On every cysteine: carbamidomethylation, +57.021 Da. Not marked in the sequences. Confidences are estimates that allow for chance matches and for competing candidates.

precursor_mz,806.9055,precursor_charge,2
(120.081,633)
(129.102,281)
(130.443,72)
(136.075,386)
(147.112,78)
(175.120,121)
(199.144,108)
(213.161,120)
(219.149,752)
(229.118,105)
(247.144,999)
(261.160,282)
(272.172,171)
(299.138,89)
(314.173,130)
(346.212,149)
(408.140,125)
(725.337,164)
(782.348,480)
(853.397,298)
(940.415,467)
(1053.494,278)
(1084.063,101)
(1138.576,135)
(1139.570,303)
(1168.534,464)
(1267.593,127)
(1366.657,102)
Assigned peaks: 147.112 (y1); 725.337 (y6); 782.348 (y7); 853.397 (y8); 940.415 (y9); 1053.494 (y10); 1168.534 (y11); 1267.593 (y12); 1366.657 (y13); 247.144 (b2); 346.212 (b3); 129.102 (y1-H2O); 219.149 (a2); 199.144 (int(VV)); 229.118 (int(DL)); 314.173 (int(VVD)); 120.081 (imm. F); 136.075 (imm. Y)
Match: FVVVDLSAGPCTYGK
Certainty: secure, 99%
Alternative assignments: n/a
Modifications: only the fixed ones; Theoretical neutral mass: 1611.7967 Da; Matched intensity: 80%; Bond coverage: 9 of 14; Protein: DUF7906 domain-containing protein (LOC101264054, A0A3Q7EYA0); Location: 228-242; Neutral mass: 1611.796 Da

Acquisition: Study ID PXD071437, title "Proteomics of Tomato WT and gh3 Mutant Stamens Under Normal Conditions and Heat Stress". The origin of the sample is Solanum lycopersicum. Sample conditions: strain: Micro-Tom; material: stamens from 10 mm floral buds. The peptides result from digestion with trypsin. The mass spectrometer used for acquisition was Q Exactive.